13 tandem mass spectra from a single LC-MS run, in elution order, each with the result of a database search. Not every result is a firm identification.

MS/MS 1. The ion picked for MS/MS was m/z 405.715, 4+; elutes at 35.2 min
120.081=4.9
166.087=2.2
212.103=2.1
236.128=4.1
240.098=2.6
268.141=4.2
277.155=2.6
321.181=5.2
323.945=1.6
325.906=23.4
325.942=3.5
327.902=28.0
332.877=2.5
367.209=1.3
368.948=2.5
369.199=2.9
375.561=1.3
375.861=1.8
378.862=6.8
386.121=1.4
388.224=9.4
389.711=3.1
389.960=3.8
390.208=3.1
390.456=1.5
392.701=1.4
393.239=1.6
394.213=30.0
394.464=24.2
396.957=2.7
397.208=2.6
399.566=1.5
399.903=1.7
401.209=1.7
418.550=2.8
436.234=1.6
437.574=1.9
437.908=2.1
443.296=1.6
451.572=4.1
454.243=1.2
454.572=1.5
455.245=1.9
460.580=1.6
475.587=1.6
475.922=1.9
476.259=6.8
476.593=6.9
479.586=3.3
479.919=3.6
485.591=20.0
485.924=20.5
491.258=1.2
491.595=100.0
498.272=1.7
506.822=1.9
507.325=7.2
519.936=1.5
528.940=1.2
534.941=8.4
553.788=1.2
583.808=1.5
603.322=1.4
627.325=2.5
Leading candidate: [Gln->pyro-Glu]-QRVSGNTSRRGKSGF, probability 0.90
Fragment assignments: 120.081 imm(F), 166.087 y_1, 268.141 b_2, 367.209 b_3, 375.861 b_10 3+, 401.209 parent-H2O 4+, 418.550 y_12 3+, 436.234 b_4-H2O, 437.574 b_12 3+, 437.908 b_12 3+ isotope, 451.572 y_13 3+, 454.243 b_4, 485.591 b_14 3+, 485.924 b_14 3+ isotope, 498.272 y_9 2+, 583.808 y_11 2+, 627.325 y_12 2+

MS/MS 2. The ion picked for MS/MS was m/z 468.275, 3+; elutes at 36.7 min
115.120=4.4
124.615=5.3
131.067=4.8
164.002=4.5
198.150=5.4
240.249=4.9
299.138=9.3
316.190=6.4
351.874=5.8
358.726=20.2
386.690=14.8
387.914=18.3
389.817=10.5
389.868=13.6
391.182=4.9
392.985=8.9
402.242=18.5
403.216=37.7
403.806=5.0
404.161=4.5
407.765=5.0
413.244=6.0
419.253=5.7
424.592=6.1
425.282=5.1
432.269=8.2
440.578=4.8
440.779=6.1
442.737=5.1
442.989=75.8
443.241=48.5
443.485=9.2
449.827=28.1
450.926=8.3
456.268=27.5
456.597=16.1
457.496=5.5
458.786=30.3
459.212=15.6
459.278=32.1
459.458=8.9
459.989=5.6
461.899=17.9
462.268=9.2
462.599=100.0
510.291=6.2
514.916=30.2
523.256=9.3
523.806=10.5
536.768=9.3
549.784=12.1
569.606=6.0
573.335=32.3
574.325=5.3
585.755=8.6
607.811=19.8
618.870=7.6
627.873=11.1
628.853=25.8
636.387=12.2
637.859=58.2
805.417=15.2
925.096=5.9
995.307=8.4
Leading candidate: KEVKLPGKGKSTM, probability 0.85
Fragment assignments: 403.216 y_8 2+, 432.269 b_8-NH3 2+, 440.779 b_8 2+, 462.268 parent-H2O 3+, 462.599 parent-NH3 3+, 523.256 y_5, 523.806 y_10 2+, 573.335 y_11 2+, 618.870 b_12-NH3 2+, 628.853 y_12-H2O 2+, 637.859 y_12 2+, 805.417 y_8

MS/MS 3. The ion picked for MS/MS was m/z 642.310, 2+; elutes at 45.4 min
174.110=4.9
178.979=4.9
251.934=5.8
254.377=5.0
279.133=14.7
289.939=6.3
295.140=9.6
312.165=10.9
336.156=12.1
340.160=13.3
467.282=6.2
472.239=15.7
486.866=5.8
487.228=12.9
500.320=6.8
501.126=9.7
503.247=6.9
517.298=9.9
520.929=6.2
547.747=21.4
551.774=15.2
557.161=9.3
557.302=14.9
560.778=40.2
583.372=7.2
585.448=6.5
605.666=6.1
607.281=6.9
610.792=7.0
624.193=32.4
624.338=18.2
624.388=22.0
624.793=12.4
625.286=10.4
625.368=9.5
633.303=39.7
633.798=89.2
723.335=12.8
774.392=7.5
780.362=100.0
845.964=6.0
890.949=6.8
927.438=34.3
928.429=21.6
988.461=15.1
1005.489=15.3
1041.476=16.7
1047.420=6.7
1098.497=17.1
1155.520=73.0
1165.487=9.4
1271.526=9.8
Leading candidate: KGGNFGGRSSGPY, probability 0.99
Fragment assignments: 279.133 y_2, 336.156 y_3, 340.160 b_4-NH3, 487.228 b_5-NH3, 503.247 b_11 2+, 551.774 b_12 2+, 633.303 parent-H2O 2+, 633.798 parent-NH3 2+, 723.335 y_7, 774.392 b_8, 780.362 y_8, 927.438 y_9, 988.461 b_11-NH3, 1005.489 b_11, 1041.476 y_10, 1098.497 y_11, 1155.520 y_12

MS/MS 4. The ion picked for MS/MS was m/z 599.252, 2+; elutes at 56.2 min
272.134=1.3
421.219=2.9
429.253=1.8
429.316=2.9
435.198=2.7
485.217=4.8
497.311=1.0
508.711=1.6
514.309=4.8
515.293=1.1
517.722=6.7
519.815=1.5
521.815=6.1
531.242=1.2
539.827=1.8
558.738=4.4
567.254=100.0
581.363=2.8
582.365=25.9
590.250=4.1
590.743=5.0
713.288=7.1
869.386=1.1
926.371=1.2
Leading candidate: RDYYDRM[Oxidation]Y, probability 0.90
Fragment assignments: 272.134 b_2, 421.219 y_3-CH4SO, 435.198 b_3, 485.217 y_3, 508.711 b_7 2+, 567.254 parent-CH4SO 2+, 590.250 parent-H2O 2+, 590.743 parent-NH3 2+, 713.288 b_5, 869.386 b_6, 926.371 y_6

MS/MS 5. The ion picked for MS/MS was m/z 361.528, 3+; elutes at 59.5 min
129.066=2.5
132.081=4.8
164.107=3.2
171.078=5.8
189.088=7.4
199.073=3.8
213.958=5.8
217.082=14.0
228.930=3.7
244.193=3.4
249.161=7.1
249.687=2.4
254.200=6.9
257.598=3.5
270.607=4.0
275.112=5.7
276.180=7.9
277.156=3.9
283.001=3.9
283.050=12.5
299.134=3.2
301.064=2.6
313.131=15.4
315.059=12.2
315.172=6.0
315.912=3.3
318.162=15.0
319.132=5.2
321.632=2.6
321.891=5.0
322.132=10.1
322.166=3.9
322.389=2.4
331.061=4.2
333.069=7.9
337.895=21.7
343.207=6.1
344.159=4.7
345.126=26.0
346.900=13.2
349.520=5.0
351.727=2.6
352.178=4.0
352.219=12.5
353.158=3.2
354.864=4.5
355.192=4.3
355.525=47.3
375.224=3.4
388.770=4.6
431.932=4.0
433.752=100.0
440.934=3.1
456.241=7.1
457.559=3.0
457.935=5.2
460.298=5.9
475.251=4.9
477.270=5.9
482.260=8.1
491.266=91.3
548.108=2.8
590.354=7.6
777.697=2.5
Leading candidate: TDYISKVKE, probability 0.80; else SEYIKSLKD, probability 0.20
The fragments do not clearly separate these candidates.
Fragment assignments (best match): 189.088 a_2, 199.073 b_2-H2O, 217.082 b_2, 249.161 int(YI-CO), 277.156 int(YI), 352.219 y_6 2+, 355.525 parent-H2O 3+, 375.224 y_3, 433.752 y_7 2+, 482.260 y_8-H2O 2+, 491.266 y_8 2+, 590.354 y_5

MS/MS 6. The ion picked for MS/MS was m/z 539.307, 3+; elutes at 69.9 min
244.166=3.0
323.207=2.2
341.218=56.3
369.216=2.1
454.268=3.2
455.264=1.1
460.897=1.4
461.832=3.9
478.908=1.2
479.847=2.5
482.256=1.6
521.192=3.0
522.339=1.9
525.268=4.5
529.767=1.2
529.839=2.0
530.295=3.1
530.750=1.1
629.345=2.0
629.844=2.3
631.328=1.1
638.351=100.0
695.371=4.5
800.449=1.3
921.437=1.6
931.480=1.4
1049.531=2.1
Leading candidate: LLKEKYGINTDPPK, probability 0.90
Fragment assignments: 244.166 y_2, 323.207 y_3-H2O, 341.218 y_3, 629.345 b_11-H2O 2+, 629.844 b_11-H2O 2+ isotope, 631.328 y_11 2+, 638.351 b_11 2+, 695.371 y_12 2+

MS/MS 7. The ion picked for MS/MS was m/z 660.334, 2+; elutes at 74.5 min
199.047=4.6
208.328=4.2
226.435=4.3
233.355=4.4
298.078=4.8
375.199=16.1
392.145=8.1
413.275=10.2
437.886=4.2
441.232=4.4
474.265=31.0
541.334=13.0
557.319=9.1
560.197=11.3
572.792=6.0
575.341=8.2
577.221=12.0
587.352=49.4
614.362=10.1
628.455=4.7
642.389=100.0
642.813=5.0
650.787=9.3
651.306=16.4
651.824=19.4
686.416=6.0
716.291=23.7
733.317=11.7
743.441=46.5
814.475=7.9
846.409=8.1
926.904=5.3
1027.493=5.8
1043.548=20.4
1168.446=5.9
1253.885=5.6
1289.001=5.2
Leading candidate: FEDNAGVIVNNK, probability 0.99
Fragment assignments: 375.199 y_3, 392.145 b_3, 474.265 y_4, 560.197 b_5-NH3, 577.221 b_5, 587.352 y_5, 651.824 parent-NH3 2+, 686.416 y_6, 716.291 b_7-NH3, 733.317 b_7, 743.441 y_7, 814.475 y_8, 846.409 b_8, 1043.548 y_10

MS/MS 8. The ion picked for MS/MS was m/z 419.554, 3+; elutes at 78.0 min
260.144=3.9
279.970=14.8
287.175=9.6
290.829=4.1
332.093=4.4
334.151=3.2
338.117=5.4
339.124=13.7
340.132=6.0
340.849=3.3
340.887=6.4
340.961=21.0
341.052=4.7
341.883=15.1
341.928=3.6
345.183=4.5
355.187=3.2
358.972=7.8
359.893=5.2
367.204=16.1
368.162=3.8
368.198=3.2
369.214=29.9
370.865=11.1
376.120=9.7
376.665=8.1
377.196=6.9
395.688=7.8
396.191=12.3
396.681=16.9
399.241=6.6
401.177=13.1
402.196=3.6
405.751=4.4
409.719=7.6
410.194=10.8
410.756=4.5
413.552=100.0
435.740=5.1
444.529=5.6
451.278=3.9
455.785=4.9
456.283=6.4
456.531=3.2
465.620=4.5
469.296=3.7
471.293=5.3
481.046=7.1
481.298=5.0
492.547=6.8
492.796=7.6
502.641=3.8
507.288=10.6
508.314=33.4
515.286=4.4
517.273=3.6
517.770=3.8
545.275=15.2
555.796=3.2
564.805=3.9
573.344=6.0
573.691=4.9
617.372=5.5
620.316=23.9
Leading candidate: QDYIAVKEKY, probability 0.70
Fragment assignments: 369.214 y_6 2+, 409.719 b_7 2+, 413.552 parent-H2O 3+, 507.288 y_8 2+, 555.796 y_9-H2O 2+, 564.805 y_9 2+

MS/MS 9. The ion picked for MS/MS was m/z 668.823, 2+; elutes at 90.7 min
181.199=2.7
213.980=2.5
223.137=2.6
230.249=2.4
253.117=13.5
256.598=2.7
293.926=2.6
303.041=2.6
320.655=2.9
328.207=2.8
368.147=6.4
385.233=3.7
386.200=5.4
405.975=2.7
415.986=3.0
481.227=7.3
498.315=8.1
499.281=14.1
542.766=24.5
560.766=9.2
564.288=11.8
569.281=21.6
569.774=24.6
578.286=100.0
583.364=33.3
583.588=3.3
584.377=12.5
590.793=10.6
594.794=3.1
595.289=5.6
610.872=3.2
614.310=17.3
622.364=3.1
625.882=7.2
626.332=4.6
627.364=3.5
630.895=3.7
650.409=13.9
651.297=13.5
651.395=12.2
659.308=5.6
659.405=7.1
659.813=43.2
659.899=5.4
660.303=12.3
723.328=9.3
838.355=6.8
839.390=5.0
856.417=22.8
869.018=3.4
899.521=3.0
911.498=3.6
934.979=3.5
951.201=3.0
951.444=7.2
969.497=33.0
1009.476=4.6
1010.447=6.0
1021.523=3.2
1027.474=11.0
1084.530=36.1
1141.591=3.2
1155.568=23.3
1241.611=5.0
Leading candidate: KEQLDNQLDAY, probability 0.99
Fragment assignments: 253.117 y_2, 368.147 y_3, 386.200 b_3, 481.227 y_4, 499.281 b_4, 542.766 b_9 2+, 569.281 b_10-H2O 2+, 569.774 b_10-NH3 2+, 578.286 b_10 2+, 614.310 b_5, 659.813 parent-H2O 2+, 660.303 parent-NH3 2+, 723.328 y_6, 838.355 y_7, 839.390 b_7-NH3, 856.417 b_7, 951.444 y_8, 969.497 b_8, 1084.530 b_9, 1155.568 b_10

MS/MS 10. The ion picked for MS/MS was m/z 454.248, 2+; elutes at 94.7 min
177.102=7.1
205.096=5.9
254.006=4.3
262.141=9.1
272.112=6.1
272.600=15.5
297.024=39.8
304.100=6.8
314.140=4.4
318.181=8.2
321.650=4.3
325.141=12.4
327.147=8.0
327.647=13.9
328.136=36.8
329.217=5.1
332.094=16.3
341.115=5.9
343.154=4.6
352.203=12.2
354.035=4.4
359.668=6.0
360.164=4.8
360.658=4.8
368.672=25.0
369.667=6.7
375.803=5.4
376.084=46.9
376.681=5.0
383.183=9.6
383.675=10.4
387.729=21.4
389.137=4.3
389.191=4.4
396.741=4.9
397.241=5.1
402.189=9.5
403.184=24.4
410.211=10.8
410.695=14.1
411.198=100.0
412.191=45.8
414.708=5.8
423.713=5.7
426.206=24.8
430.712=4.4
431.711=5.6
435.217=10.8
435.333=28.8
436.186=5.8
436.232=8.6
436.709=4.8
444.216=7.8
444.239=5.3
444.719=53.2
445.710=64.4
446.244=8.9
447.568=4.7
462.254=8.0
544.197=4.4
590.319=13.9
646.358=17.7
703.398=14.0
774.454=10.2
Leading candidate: GFIQSLKD, probability 0.90
Fragment assignments: 177.102 a_2, 205.096 b_2, 262.141 y_2, 318.181 b_3, 352.203 y_6 2+, 387.729 b_7 2+, 444.239 y_4-H2O, 446.244 b_4, 462.254 y_4, 590.319 y_5, 646.358 b_6, 703.398 y_6, 774.454 b_7

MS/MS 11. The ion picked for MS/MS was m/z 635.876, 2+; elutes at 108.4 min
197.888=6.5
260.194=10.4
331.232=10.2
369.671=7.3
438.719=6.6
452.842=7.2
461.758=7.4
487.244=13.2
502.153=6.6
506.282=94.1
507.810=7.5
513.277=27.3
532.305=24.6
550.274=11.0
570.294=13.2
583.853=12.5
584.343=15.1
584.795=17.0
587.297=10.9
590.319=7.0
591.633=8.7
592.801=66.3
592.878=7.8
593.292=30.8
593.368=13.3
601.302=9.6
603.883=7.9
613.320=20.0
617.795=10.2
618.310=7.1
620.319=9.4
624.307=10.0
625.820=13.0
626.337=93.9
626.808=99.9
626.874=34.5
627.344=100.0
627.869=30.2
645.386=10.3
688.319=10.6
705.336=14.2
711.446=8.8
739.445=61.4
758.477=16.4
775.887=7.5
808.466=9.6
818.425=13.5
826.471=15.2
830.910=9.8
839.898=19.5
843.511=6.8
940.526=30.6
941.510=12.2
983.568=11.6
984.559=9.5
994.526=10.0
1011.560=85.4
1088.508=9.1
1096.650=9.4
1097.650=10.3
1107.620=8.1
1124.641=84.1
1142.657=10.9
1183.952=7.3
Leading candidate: RINEILSNALK, probability 0.99
Fragment assignments: 260.194 y_2, 331.232 y_3, 461.758 b_8-H2O 2+, 506.282 b_9 2+, 513.277 b_4, 532.305 y_5, 626.874 parent-H2O 2+, 645.386 y_6, 711.446 a_6, 739.445 b_6, 758.477 y_7, 808.466 b_7-H2O, 826.471 b_7, 940.526 b_8, 983.568 y_9-H2O, 994.526 b_9-NH3, 1011.560 b_9, 1096.650 y_10-H2O, 1097.650 y_10-H2O isotope, 1107.620 b_10-NH3, 1124.641 b_10

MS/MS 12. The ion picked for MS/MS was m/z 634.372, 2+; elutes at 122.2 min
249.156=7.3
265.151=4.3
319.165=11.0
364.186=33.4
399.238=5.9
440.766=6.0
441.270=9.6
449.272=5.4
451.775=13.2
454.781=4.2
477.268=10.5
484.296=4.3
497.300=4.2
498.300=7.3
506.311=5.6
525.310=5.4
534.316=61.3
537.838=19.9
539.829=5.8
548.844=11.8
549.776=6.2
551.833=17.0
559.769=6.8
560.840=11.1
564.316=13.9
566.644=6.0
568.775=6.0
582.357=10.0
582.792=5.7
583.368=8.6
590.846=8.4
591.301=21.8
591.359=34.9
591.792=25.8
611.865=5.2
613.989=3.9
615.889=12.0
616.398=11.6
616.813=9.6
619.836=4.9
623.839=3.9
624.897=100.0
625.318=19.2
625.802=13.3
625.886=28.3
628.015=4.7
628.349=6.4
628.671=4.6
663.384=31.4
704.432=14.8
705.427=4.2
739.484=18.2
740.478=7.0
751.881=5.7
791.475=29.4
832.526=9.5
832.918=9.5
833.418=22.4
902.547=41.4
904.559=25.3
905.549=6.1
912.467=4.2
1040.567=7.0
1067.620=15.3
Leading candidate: SLYLKVKGNVF, probability 0.99
Fragment assignments: 265.151 y_2, 364.186 b_3, 449.272 a_4, 477.268 b_4, 534.316 y_9 2+, 551.833 b_10 2+, 564.316 y_5, 663.384 y_6, 704.432 b_6, 791.475 y_7, 832.526 b_7, 904.559 y_8, 1067.620 y_9

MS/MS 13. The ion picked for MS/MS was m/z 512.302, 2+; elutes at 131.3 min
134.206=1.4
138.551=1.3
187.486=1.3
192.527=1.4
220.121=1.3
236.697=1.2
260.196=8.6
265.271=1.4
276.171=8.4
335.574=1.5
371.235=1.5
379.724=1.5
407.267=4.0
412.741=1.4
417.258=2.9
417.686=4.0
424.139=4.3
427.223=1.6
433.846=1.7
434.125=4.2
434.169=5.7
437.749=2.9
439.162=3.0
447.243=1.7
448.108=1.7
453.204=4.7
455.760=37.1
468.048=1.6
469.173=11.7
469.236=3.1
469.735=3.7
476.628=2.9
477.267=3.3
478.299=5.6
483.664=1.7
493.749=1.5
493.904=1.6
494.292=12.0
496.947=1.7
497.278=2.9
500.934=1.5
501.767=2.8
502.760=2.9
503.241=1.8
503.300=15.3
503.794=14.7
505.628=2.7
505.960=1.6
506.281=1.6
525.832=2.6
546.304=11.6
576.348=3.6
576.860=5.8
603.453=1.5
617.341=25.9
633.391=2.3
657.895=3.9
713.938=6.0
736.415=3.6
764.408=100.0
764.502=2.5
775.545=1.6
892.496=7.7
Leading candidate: RIFEAFKL, probability 0.98
Fragment assignments: 260.196 y_2, 276.171 int(FK), 407.267 y_3, 417.258 b_3, 437.749 b_7-H2O 2+, 478.299 y_4, 503.300 parent-H2O 2+, 503.794 parent-NH3 2+, 546.304 b_4, 617.341 b_5, 736.415 y_6-H2O, 764.408 b_6, 892.496 b_7

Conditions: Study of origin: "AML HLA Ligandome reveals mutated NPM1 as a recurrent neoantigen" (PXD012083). The sample material stems from Homo sapiens. Sample details: material: peripheral blood mononuclear cells; clinical group: acute myeloid leukemia; extract: HLA-bound peptides (immunoprecipitation). No protease was added before measurement. Method used for fragmentation: CID.